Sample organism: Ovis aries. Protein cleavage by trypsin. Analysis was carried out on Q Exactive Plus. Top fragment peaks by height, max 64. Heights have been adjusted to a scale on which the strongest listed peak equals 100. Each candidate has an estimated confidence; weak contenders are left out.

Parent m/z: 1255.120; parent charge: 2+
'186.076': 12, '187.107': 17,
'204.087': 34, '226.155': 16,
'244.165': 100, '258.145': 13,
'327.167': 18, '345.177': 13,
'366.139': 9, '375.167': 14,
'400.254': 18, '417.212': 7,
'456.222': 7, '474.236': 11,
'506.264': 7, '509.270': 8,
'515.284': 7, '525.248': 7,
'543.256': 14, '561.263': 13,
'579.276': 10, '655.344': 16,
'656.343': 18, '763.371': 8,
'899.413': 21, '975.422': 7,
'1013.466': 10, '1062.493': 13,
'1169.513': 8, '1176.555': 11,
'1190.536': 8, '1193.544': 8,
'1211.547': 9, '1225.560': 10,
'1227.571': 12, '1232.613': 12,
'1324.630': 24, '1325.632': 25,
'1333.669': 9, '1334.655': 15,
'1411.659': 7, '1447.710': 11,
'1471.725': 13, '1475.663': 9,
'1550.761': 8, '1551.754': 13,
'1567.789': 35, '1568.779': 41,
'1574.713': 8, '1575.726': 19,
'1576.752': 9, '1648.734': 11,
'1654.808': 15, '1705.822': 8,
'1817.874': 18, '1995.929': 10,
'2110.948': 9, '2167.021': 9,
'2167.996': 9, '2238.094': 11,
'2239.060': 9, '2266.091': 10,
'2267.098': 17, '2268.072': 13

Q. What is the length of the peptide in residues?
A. 23 residues.

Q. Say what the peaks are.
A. 244.165 [y2], 400.254 [y4], 1232.613 [y11], 1333.669 [y12], 1567.789 [y14], 1654.808 [y15], 1817.874 [y16], 187.107 [b2], 258.145 [b3], 345.177 [b4], 579.276 [b6], 1176.555 [b11], 1334.655 [b13], 1447.710 [b14], 1995.929 [b18], 2167.021 [b20], 2266.091 [b21], 226.155 [y2-H2O], 1550.761 [y14-NH3], 327.167 [b4-H2O], 474.236 [b5-H2O], 561.263 [b6-H2O], 1551.754 [y14-NH3 isotope], 1568.779 [y14 isotope], 2267.098 [b21 isotope]

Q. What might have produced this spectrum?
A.
1) SVASFSIYSPHTGIQEYQNGVPK - 99%

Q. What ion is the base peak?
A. What appears at m/z 244.165 is y2, namely the last 2 residues (PK), charge 1+.

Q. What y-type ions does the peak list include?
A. y2, y4, y11, y12, y14, y15 and y16.

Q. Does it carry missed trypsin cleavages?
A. Zero.

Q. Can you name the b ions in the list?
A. b2, b3, b4, b6, b11, b13, b14, b18, b20 and b21.